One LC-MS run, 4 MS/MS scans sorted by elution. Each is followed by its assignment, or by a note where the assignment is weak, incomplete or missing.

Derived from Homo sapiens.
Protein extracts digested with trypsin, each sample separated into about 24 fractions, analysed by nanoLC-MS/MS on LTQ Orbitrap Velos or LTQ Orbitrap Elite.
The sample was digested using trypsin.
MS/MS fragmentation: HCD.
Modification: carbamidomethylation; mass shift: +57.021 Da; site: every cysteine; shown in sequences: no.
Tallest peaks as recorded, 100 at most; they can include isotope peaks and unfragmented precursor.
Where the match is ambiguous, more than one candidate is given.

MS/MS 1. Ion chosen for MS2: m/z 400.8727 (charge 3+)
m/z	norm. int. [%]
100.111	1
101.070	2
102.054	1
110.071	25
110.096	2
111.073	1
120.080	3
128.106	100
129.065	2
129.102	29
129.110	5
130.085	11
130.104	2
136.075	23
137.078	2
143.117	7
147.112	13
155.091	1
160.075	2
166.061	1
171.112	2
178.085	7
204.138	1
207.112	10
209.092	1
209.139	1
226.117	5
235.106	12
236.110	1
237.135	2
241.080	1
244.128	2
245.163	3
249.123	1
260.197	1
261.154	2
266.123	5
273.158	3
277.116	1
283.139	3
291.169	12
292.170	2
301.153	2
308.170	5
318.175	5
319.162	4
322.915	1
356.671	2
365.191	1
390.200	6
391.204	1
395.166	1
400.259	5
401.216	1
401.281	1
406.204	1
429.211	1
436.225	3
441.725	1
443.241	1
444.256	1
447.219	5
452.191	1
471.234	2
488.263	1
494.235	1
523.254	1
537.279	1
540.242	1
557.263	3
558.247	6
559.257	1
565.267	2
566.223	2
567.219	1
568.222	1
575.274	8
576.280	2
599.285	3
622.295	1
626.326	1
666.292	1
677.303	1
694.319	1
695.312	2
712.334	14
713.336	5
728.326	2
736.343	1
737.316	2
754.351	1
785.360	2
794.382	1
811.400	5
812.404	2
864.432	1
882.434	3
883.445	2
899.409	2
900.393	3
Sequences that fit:
1) (ac)-LYAVHQEGNK: 99%
Mods: acetylation on the N-terminus
Explained intensity: 82%
Annotation: 147.112 y1 | 261.154 y2 | 318.175 y3 | 447.219 y4 | 575.274 y5 | 712.334 y6 | 356.671 y6++ | 811.400 y7 | 406.204 y7++ | 882.434 y8 | 441.725 y8++ | 523.254 y9++ | 319.162 b2 | 390.200 b3 | 626.326 b5 | 129.102 y1-H2O | 130.085 y1-NH3 | 244.128 y2-NH3 | 429.211 y4-H2O | 557.263 y5-H2O | 558.247 y5-NH3 | 694.319 y6-H2O | 695.312 y6-NH3 | 794.382 y7-NH3 | 864.432 y8-H2O | 301.153 b2-H2O | 128.106 a1 | 291.169 a2 | 143.117 int AV-CO | 171.112 int AV | 207.112 int YA-CO | 209.139 int VH-CO | 235.106 int YA | 237.135 int VH | 266.123 int HQ | 308.170 int AVH | 365.191 int VHQ | 395.166 int HQE | 436.225 int AVHQ | 471.234 int YAVH | 494.235 int VHQE | 101.070 imm(Q) | 102.054 imm(E) | 110.071 imm(H) | 136.075 imm(Y) | 111.073 imm(H) isotope | 129.110 a1 isotope | 130.104 y1-H2O isotope | 137.078 imm(Y) isotope | 236.110 int YA isotope | 292.170 a2 isotope | 391.204 b3 isotope | 576.280 y5 isotope | 713.336 y6 isotope | 812.404 y7 isotope | 883.445 y8 isotope

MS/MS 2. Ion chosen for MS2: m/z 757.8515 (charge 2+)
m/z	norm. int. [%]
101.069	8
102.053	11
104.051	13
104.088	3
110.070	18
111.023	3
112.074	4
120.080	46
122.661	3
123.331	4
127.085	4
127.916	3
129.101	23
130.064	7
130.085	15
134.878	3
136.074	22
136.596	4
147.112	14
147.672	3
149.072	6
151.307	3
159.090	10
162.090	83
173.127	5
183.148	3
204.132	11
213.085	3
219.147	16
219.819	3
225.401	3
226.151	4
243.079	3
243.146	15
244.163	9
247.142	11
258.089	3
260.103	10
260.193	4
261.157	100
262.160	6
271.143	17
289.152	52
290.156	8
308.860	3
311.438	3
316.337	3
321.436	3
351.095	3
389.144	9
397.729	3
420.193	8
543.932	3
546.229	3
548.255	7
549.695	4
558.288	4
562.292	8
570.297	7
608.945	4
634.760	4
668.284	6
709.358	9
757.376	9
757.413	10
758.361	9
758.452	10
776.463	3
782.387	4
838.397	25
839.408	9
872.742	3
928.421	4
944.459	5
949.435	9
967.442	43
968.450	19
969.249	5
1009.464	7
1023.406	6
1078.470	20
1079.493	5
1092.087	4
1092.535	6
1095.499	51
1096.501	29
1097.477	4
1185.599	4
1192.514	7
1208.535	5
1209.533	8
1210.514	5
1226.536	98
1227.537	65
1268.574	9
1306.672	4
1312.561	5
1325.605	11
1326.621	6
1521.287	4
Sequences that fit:
1) (ac)-FVMQEEFSRDGK: 99%
Mods: acetylation on the N-terminus
Explained intensity: 69%
Annotation: 147.112 y1 | 204.132 y2 | 562.292 y5 | 709.358 y6 | 838.397 y7 | 967.442 y8 | 1095.499 y9 | 1226.536 y10 | 1325.605 y11 | 289.152 b2 | 420.193 b3 | 548.255 b4 | 129.101 y1-H2O | 130.085 y1-NH3 | 949.435 y8-H2O | 1078.470 y9-NH3 | 1208.535 y10-H2O | 271.143 b2-H2O | 1023.406 b8-NH3 | 162.090 a1 | 261.157 a2 | 260.103 int MQ | 389.144 int MQE | 101.069 imm(Q) | 102.053 imm(E) | 104.051 imm(M) | 120.080 imm(F) | 262.160 a2 isotope | 290.156 b2 isotope | 968.450 y8 isotope | 1096.501 y9 isotope | 1209.533 y10-H2O isotope | 1227.537 y10 isotope

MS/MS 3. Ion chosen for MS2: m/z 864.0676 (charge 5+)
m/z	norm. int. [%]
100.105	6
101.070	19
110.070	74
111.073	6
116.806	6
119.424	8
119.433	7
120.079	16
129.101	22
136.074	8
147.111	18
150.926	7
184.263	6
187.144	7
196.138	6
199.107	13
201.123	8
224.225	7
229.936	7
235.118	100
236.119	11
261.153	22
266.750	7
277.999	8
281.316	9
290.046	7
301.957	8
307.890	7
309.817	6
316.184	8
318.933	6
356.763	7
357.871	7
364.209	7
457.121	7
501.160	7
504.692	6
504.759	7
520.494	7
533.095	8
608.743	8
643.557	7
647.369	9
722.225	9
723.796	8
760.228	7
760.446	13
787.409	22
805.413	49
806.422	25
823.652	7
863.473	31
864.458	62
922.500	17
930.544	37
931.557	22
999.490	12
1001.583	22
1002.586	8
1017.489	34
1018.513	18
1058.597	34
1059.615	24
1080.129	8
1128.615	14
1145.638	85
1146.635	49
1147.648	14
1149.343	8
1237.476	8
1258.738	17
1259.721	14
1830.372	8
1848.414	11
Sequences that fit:
1) HPTLLQDPDLRQFLESSELPRAVNTQALSGAGILRMVNK as its M+1 isotope: 75%
2) HPTLLQDPDLRQFLESSELPRAVN(deam)TQALSGAGILRMVNK: 10%
3) another sequence or form: 15%
Annotation (first sequence): 147.111 y1 | 261.153 y2 | 647.369 y5 | 760.446 y6 | 930.544 y8 | 1001.583 y9 | 1058.597 y10 | 1145.638 y11 | 1258.738 y12 | 235.118 b2 | 805.413 b7 | 1017.489 b9 | 129.101 y1-H2O | 1128.615 y11-NH3 | 787.409 b7-H2O | 999.490 b9-H2O | 199.107 int PT | 201.123 int LS | 101.070 imm(Q) | 110.070 imm(H) | 120.079 imm(F) | 111.073 imm(H) isotope | 236.119 b2 isotope | 806.422 b7 isotope | 1002.586 y9 isotope | 1146.635 y11 isotope | 1147.648 y11 2nd isotope

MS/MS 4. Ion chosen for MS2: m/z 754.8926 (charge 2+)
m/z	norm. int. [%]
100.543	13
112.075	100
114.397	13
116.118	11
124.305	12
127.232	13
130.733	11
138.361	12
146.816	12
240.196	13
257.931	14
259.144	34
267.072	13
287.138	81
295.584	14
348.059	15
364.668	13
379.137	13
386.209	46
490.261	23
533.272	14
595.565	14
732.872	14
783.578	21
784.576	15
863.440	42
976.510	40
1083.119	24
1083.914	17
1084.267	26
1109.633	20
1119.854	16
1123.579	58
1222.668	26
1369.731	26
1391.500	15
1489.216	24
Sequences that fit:
1) (ac)-PFVFLMIEQNTK: 99%
Mods: acetylation on the N-terminus
Explained intensity: 55%
Annotation: 490.261 y4 | 863.440 y7 | 976.510 y8 | 1123.579 y9 | 1222.668 y10 | 1369.731 y11 | 287.138 b2 | 386.209 b3 | 533.272 b4 | 112.075 a1 | 259.144 a2